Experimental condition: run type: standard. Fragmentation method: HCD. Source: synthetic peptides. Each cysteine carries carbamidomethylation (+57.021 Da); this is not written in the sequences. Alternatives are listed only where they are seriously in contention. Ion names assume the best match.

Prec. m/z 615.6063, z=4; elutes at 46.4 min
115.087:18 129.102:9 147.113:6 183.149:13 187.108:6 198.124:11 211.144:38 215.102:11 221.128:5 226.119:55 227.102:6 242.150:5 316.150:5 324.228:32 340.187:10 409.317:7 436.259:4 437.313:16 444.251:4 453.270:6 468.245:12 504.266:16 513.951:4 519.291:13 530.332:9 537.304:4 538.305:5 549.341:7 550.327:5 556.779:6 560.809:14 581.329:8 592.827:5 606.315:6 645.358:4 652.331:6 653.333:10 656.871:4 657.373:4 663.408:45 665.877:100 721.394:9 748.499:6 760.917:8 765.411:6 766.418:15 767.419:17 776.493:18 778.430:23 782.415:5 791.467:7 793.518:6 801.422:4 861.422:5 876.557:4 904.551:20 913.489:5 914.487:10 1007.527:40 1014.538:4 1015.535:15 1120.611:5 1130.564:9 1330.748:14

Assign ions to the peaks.
147.113 y1+ | 530.332 y5+ | 645.358 y6+ | 782.415 y7+ | 1007.527 y9+ | 504.266 y9++ | 1120.611 y10+ | 560.809 y10++ | 1330.748 y12+ | 665.877 y12++ | 444.251 y12+++ | 778.430 y14++ | 519.291 y14+++ | 211.144 b2+ | 324.228 b3+ | 437.313 b4+ | 663.408 b6+ | 776.493 b7+ | 904.551 b8+ | 129.102 y1-H2O+ | 656.871 y12-H2O++ | 721.394 y13-NH3++ | 183.149 a2+ | 409.317 a4+ | 748.499 a7+ | 876.557 a8+ | 198.124 QP-CO internal | 226.119 QP internal | 227.102 PE internal | 242.150 LQ internal | 340.187 LPE internal | 436.259 PQPL internal | 453.270 LLPE internal | 468.245 PELQ internal | 549.341 PQPLL internal | 550.327 PLLPE internal | 657.373 y12-H2O++ isotope

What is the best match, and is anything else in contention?
LPLLPELQPQPLLPQHDSPAKK
ID confidence: high
Lower-ranked matches: nothing close

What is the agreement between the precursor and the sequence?
Compared with the calculated m/z (615.6060), the error amounts to +0.5 ppm.

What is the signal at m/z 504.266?
Assignment for m/z 504.266: y9++, i.e. the last 9 residues (PQHDSPAKK), charge 2+.